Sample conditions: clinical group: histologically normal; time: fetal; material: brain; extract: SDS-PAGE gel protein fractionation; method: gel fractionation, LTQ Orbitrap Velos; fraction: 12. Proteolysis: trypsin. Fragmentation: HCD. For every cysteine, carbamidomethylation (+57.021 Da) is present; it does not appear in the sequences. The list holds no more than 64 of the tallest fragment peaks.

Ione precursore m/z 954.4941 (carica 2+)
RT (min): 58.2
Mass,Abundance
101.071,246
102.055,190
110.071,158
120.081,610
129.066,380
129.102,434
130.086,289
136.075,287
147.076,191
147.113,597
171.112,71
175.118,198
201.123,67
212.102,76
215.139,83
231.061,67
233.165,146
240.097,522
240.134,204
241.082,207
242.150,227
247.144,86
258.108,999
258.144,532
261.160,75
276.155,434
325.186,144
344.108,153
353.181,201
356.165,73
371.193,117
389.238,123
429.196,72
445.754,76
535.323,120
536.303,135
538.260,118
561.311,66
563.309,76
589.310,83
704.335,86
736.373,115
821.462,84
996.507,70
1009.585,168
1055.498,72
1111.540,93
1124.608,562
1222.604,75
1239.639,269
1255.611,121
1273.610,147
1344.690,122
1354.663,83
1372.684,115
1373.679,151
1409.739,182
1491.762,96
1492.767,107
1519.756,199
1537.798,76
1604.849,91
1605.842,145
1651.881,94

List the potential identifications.
EQLQGLN[Deamidated]DRFAVFIEK (high)

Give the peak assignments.
258.108  b2
120.081  imm(F)
147.113  y1
1124.608  y9
258.144  y2-H2O
240.097  b2-H2O
129.102  y1-H2O
276.155  y2
130.086  y1-NH3
1239.639  y10
101.071  imm(Q)
242.150  internal QL
241.082  b2-NH3
353.181  b3-H2O
1519.756  b13
102.055  a1
1409.739  y12
1009.585  y8
1373.679  b12 13C
1273.610  b11
233.165  internal FI-CO
536.303  y4
389.238  y3
1344.690  a12
1255.611  b11-H2O
538.260  b5-H2O
371.193  b3
1372.684  b12
1492.767  a13 13C
1491.762  a13
247.144  internal VF
1354.663  b12-H2O
1537.798  y13
261.160  internal FI
1222.604  y10-NH3
1055.498  b9
171.112  internal GL
231.061  internal N[Deamidated]D

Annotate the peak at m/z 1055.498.
For m/z 1055.498, the assignment is b9: the first 9 residues (EQLQGLNDR), charge 1+.